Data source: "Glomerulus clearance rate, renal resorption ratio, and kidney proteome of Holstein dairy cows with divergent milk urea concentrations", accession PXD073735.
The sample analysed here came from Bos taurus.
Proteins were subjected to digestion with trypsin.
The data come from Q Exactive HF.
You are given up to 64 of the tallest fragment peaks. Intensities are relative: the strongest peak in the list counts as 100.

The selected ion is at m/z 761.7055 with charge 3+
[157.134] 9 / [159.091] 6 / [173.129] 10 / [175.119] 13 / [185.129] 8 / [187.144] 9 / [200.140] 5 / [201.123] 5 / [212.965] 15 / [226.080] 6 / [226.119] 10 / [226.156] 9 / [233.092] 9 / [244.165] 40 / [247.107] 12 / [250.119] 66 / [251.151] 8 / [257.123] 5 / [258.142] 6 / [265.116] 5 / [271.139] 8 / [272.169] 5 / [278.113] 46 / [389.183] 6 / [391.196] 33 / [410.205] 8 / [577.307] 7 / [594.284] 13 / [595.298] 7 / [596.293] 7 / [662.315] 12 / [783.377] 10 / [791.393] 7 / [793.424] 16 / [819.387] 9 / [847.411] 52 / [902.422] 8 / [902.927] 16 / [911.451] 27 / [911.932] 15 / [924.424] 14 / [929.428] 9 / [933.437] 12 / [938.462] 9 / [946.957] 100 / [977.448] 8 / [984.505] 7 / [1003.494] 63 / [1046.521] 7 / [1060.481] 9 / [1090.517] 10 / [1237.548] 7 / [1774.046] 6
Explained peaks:
mz,ion
175.119,y1 +R
793.424,y6
662.315,y12^2
783.377,y14^2 +IE
847.411,y16^2 +GA
911.451,y17^2 +Q
946.957,y18^2 +A
1003.494,y19^2 +I
278.113,b2 +NY
391.196,b3 +I
902.422,y17-18^2
902.927,y17-17^2
250.119,a2
157.134,internal IA-28
185.129,internal IA
257.123,internal AQG
Matches:
1. NYIAQGAIEAAESGDFSEVRR, good, 90%
Mods: none
Chemical formula: C97H151N29O35
Calculated monoisotopic mass: 2282.0927 Da
Intensity explained: 58%
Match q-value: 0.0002
From protein: Selenoprotein O (SELENOO, G3X686)
Observed mass: 2282.095 Da